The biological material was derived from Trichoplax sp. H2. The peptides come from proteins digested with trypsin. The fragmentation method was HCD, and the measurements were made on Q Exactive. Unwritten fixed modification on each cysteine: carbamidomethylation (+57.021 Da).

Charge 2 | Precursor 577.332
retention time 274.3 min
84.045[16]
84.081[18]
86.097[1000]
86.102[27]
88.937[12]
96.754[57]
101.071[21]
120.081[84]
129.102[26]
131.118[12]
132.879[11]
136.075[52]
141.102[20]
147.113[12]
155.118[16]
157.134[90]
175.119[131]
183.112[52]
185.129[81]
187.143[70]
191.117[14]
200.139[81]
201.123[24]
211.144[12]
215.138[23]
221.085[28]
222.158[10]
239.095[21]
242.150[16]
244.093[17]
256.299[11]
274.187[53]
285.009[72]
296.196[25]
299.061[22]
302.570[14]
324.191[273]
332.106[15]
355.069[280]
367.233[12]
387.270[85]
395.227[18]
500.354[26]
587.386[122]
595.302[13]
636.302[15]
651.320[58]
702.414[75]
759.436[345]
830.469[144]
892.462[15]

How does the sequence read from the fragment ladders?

The 2+ precursor ion, m/z 577.332, has neutral mass 1152.649 Da.

y series | from C-terminus | start H2O + H+ (19.018):
y1 175.119: +156.101 = R
y2 274.187: +99.068 = V
y3 387.270: +113.083 = L/I
y4 500.354: +113.084 = L/I
y5 587.386: +87.032 = S
y6 702.414: +115.028 = D
y7 759.436: +57.022 = G
y8 830.469: +71.033 = A
Step from the last y ion to MH+: 323.19 = an unresolved gap

b series | from N-terminus | start H+ (1.007):
b ion 324.191: +323.184 = an unresolved gap
b ion 395.227: +71.036 = A

Putting the steps together: (323.184 Da)AGDSLLVR. This is not a full sequence. Leu and Ile weigh the same, so both are written L.

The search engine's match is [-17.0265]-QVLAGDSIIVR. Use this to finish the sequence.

323.184 Da is [-17.0265]-QVL, whose residues add up to 323.185.
Its calculated mass is 1152.650 Da, and the precursor gives 1152.649.

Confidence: 0.99
Interpreted peaks: 86.097: immonium L/I; 759.436: y7; 324.191: b3; 830.469: y8; 175.119: y1; 587.386: y5; 157.134: internal LA-28; 387.270: y3; 185.129: internal LA; 702.414: y6; 274.187: y2; 183.112: a2; 500.354: y4; 296.196: a3; 201.123: internal SI; 101.071: immonium Q; 395.227: b4; 244.093: internal AGD; 84.045: a1; 242.150: internal LAG; 636.302: b7-18; 367.233: a4